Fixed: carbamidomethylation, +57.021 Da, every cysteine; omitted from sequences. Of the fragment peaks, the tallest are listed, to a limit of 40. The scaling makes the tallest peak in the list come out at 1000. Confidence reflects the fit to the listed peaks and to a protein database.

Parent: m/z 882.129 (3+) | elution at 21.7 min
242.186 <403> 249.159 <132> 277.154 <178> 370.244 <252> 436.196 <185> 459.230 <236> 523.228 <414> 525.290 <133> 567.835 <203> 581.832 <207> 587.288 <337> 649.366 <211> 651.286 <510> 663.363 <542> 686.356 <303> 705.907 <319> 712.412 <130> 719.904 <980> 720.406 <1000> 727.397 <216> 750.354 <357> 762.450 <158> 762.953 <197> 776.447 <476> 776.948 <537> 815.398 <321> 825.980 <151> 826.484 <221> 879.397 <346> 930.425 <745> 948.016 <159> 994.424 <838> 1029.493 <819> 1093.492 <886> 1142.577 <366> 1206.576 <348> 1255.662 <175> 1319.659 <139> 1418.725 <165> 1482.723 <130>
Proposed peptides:
  LKQELDKHGIYLIVDEVQSGM[+15.9949]GR	confident, 99%
From protein: 4-aminobutyrate aminotransferase (COPRO5265_1072, B5Y9D6) | Neutral mass: 2643.365 Da
Fragment annotation:
242.186 <403>(b2) 249.159 <132>(internal-IY-CO) 277.154 <178>(internal-IY) 370.244 <252>(b3) 436.196 <185>(y4) 459.230 <236>(y5-CH4SO) 523.228 <414>(y5) 525.290 <133>(b9(2+)) 567.835 <203>(?) 581.832 <207>(b10(2+)) 587.288 <337>(y6-CH4SO) 649.366 <211>(?) 651.286 <510>(y6) 663.363 <542>(b11(2+)) 686.356 <303>(y7-CH4SO) 705.907 <319>(?) 712.412 <130>(?) 719.904 <980>(b12(2+)) 720.406 <1000>(b12(2+) 13C) 727.397 <216>(b6) 750.354 <357>(y7) 762.450 <158>(?) 762.953 <197>(?) 776.447 <476>(b13(2+)) 776.948 <537>(b13(2+) 13C) 815.398 <321>(y8-CH4SO) 825.980 <151>(b14(2+)) 826.484 <221>(b14(2+) 13C) 879.397 <346>(y8) 930.425 <745>(y9-CH4SO) 948.016 <159>(b16(2+)) 994.424 <838>(y9) 1029.493 <819>(y10-CH4SO) 1093.492 <886>(y10) 1142.577 <366>(y11-CH4SO) 1206.576 <348>(y11) 1255.662 <175>(y12-CH4SO) 1319.659 <139>(y12) 1418.725 <165>(y13-CH4SO) 1482.723 <130>(y13)

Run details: Sample conditions: organism: SEM1b microbial consortium (Ruminiclostridium thermocellum, Coprothermobacter proteolyticus, Methanothermobacter thermautotrophicus and others); material: cells from culture; medium: spruce cellulose medium; time: 18 h. Cleavage enzyme: trypsin. MS/MS on Q Exactive, fragmentation by HCD.